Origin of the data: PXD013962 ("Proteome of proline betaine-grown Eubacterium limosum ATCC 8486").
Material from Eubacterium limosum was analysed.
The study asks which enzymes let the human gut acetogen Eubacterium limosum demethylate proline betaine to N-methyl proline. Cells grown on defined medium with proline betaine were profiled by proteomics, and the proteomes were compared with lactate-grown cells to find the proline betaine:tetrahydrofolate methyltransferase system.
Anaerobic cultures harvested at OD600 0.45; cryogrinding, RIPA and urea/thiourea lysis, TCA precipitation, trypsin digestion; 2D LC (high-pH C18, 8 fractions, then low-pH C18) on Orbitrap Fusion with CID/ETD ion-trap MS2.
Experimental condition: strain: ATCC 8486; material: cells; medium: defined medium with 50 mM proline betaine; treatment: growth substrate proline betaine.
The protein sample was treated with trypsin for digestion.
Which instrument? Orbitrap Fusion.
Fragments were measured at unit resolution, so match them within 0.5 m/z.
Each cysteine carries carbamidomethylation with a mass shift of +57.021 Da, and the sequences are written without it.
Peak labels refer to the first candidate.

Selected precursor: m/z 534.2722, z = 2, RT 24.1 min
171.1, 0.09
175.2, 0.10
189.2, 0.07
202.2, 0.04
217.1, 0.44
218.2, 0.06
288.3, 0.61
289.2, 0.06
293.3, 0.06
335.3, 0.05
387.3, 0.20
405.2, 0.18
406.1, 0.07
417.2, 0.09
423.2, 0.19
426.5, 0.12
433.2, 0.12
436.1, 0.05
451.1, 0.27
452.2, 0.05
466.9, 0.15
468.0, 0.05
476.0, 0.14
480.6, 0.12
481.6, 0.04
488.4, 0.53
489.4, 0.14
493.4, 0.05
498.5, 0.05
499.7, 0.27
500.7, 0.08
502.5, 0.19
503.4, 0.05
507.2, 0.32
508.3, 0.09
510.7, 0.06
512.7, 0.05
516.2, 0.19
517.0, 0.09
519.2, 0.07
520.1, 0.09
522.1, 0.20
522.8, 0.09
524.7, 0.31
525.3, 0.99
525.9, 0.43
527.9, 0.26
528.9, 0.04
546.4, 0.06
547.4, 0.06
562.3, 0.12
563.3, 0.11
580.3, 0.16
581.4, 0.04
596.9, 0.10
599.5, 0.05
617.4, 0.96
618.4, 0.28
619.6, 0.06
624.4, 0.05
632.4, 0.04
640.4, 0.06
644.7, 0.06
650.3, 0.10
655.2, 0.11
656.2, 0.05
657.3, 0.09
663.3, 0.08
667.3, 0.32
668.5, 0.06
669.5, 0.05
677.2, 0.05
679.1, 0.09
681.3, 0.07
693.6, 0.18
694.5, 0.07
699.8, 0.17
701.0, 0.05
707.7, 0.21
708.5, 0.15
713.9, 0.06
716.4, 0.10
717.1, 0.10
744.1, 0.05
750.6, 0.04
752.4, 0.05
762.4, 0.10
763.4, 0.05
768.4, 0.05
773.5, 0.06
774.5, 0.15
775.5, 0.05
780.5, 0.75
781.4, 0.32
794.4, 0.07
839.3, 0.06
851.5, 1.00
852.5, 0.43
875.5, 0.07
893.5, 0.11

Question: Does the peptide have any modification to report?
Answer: No.

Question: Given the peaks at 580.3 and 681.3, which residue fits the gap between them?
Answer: It works out to 101.0, which fits threonine (T) (residue mass 101.0).

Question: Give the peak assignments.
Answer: 175.2 [y1] | 288.3 [y2] | 387.3 [y3] | 488.4 [y4] | 617.4 [y5] | 780.5 [y6] | 851.5 [y7] | 426.5 [y7++] | 217.1 [b2] | 451.1 [b4] | 580.3 [b5] | 681.3 [b6] | 893.5 [b8] | 433.2 [b4-H2O] | 562.3 [b5-H2O] | 663.3 [b6-H2O] | 762.4 [b7-H2O] | 875.5 [b8-H2O] | 189.2 [a2] | 423.2 [a4] | 752.4 [a7] | 525.3 [precursor-H2O++] | 452.2 [b4 isotope] | 489.4 [y4 isotope] | 581.4 [b5 isotope] | 618.4 [y5 isotope] | 763.4 [b7-H2O isotope] | 781.4 [y6 isotope] | 852.5 [y7 isotope]

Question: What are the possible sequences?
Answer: TDAYETVLR (confidence 0.99)

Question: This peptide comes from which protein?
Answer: UDP-N-acetylmuramoyl-L-alanyl-D-glutamate--L-lysine ligase (murE, A0AAC9QYF2), residues 430 to 438.

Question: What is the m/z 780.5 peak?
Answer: The ion observed at m/z 780.5 is y6. It represents the last 6 residues (YETVLR), charge 1+.

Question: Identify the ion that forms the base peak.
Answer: Peak at m/z 851.5, assigned y7: the last 7 residues (AYETVLR), charge 1+.